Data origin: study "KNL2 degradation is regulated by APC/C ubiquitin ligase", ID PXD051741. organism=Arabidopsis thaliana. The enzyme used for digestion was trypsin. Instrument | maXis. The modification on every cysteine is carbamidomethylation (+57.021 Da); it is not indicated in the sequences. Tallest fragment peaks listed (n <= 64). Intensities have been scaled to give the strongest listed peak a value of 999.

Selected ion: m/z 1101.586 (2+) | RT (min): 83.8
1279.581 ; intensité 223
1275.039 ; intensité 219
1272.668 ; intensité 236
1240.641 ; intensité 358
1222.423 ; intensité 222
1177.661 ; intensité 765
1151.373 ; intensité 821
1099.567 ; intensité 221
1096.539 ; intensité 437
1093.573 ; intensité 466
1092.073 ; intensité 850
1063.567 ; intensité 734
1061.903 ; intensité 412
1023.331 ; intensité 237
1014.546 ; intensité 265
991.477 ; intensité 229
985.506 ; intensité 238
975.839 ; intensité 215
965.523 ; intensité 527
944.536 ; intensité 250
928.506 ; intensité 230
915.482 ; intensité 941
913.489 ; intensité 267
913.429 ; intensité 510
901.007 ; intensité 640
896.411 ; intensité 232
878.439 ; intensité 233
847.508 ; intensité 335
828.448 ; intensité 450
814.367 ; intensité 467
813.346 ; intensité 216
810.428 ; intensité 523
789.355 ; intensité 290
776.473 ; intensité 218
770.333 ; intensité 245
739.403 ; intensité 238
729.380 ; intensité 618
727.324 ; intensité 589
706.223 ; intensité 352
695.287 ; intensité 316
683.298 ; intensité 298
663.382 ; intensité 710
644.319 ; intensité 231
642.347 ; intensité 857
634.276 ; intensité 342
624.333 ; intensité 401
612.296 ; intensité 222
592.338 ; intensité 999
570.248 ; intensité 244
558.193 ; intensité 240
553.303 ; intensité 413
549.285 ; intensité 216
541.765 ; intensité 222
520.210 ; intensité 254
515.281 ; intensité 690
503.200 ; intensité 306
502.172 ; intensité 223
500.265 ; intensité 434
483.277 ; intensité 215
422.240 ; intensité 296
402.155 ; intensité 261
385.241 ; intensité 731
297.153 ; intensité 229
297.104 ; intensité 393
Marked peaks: [(402.155, "b4"), (422.240, "y3"), (592.338, "y5"), (612.296, "b6"), (663.382, "y6"), (727.324, "b7"), (776.473, "y7"), (814.367, "b8"), (847.508, "y8"), (896.411, "b9-NH3"), (901.007, "y17^2+"), (913.429, "b9"), (944.536, "y18^2+"), (1063.567, "y10"), (1240.641, "b12")]
Peptide call: ANESPLDSVLLTDALAGLFQK
ID confidence: 99%
Mods: none
Calculated monoisotopic mass: 2201.1580 Da
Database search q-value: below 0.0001
Observed mass: 2201.157 Da